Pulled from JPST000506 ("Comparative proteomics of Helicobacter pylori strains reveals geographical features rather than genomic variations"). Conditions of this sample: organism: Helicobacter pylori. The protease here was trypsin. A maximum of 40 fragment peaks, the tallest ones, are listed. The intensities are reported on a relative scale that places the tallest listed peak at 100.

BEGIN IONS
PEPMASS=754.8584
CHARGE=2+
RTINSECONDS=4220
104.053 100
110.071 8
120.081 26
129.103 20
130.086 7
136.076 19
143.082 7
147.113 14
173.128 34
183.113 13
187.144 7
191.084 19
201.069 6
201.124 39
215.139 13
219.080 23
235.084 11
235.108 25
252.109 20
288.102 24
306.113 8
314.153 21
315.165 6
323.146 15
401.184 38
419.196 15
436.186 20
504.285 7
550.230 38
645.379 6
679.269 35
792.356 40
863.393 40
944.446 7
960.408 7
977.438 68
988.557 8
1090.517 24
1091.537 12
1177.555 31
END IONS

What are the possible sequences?
LSMSINALENC[Carbamidomethyl]EK
ID confidence: almost certain
Other possibilities: none in contention

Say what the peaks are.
{"M immonium": 104.053, "y8": 977.438, "y6": 792.356, "y7": 863.393, "b2": 201.124, "b4-H2O": 401.184, "y4": 550.230, "y5": 679.269, "a2": 173.128, "y10": 1177.555, "int. SMS-H2O": 288.102, "y9": 1090.517, "int. SM": 219.080, "b3-H2O": 314.153, "y3": 436.186, "y1-H2O": 129.103, "int. SM-CO": 191.084, "b4": 419.196, "y1": 147.113, "b2-H2O": 183.113, "int. SMS": 306.113, "y8-NH3": 960.408, "y1-NH3": 130.086, "int. SIN": 315.165, "int. SM-H2O": 201.069}

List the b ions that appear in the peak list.
b2 and b4.

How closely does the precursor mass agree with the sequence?
m/z (calc) = 754.8578; error = +0.8 ppm.

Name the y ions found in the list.
y1, y3, y4, y5, y6, y7, y8, y9 and y10.

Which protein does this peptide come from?
6-phosphogluconolactonase (pgl, Q9ZKB1, Helicobacter pylori), residues 169 to 181.